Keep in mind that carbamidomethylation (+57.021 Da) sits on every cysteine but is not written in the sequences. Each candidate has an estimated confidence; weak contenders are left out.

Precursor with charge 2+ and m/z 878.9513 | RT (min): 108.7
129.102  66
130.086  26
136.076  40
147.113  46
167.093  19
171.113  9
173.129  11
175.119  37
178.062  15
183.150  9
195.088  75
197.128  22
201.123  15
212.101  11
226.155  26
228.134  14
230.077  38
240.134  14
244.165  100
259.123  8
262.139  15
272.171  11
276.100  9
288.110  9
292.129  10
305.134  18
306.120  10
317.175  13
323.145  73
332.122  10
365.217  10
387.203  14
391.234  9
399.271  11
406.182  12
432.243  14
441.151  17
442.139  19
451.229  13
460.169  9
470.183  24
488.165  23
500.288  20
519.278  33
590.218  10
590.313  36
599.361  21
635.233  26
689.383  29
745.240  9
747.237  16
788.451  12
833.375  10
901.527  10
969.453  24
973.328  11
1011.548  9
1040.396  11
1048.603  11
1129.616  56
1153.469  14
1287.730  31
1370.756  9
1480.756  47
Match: GHQM(+15.99)PAAFLVVASGLDK
Confidence: very strong
Runners-up: nothing close
Modified residues: oxidation on M4
Elemental formula: C78H125N21O23S
Error: -5.5 ppm
Matched intensity: 45%
Bond coverage: 12 of 16
Measured neutral mass: 1755.888 Da
Assignments:
129.102  66 (y1-H2O)
130.086  26 (y1-NH3)
136.076  40 (none)
147.113  46 (y1)
167.093  19 (a2)
171.113  9 (none)
173.129  11 (none)
175.119  37 (none)
178.062  15 (none)
183.150  9 (none)
195.088  75 (b2)
197.128  22 (none)
201.123  15 (none)
212.101  11 (none)
226.155  26 (none)
228.134  14 (none)
230.077  38 (none)
240.134  14 (int PAA)
244.165  100 (none)
259.123  8 (none)
262.139  15 (y2)
272.171  11 (none)
276.100  9 (none)
288.110  9 (none)
292.129  10 (none)
305.134  18 (b3-H2O)
306.120  10 (b3-NH3)
317.175  13 (none)
323.145  73 (b3)
332.122  10 (none)
365.217  10 (none)
387.203  14 (int PAAF)
391.234  9 (none)
399.271  11 (none)
406.182  12 (b4-CH4SO)
432.243  14 (y4)
441.151  17 (none)
442.139  19 (none)
451.229  13 (none)
460.169  9 (none)
470.183  24 (b4)
488.165  23 (none)
500.288  20 (int PAAFL)
519.278  33 (y5)
590.218  10 (none)
590.313  36 (y6)
599.361  21 (none)
635.233  26 (none)
689.383  29 (y7)
745.240  9 (none)
747.237  16 (none)
788.451  12 (y8)
833.375  10 (none)
901.527  10 (y9)
969.453  24 (b9)
973.328  11 (none)
1011.548  9 (none)
1040.396  11 (none)
1048.603  11 (y10)
1129.616  56 (none)
1153.469  14 (none)
1287.730  31 (y13)
1370.756  9 (none)
1480.756  47 (none)

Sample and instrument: Organism(s): Schistosoma mansoni. Sample details: material: male head; time: adult, 45 days after mouse infection; sex: male. Protease used: trypsin.